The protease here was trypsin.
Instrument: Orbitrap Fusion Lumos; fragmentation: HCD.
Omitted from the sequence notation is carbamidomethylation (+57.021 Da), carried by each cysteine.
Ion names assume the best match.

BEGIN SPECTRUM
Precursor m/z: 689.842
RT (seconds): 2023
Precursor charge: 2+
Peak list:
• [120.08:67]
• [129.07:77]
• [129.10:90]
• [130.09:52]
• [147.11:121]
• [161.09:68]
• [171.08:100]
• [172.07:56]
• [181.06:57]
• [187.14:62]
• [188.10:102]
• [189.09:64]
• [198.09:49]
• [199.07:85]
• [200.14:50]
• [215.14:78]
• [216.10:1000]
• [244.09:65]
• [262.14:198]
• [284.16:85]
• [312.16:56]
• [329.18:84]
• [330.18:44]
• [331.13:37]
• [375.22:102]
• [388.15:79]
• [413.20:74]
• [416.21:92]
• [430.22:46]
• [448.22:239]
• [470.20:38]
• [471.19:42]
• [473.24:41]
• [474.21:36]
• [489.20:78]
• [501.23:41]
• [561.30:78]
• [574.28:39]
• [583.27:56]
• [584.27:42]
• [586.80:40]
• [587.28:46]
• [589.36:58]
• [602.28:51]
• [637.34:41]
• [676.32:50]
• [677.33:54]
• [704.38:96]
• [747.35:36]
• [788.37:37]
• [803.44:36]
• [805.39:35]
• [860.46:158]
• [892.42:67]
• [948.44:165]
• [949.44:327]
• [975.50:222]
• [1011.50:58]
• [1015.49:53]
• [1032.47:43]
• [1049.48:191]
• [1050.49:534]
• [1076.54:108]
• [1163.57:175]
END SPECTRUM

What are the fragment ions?
129.10: y1-H2O, 130.09: y1-NH3, 147.11: y1, 161.09: a2, 171.08: b2-H2O, 189.09: b2, 262.14: y2, 331.13: int. NTN[Deamidated], 375.22: y3, 388.15: int. NTN[Deamidated]G, 586.80: y11-H2O(2+), 587.28: y11-NH3(2+), 589.36: y5, 704.38: y6, 803.44: y7, 860.46: y8, 975.50: y9, 1076.54: y10

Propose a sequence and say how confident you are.
TSNTN[Deamidated]GVDTILDK, confident
Likely co-fragmented peptide: TNITGSQDIWDK (2+), giving 216.10: b2, 329.18: b3, 448.22: y3, 561.30: y4, 574.28: b6, 676.32: y5, 948.44: y8, 1049.48: y9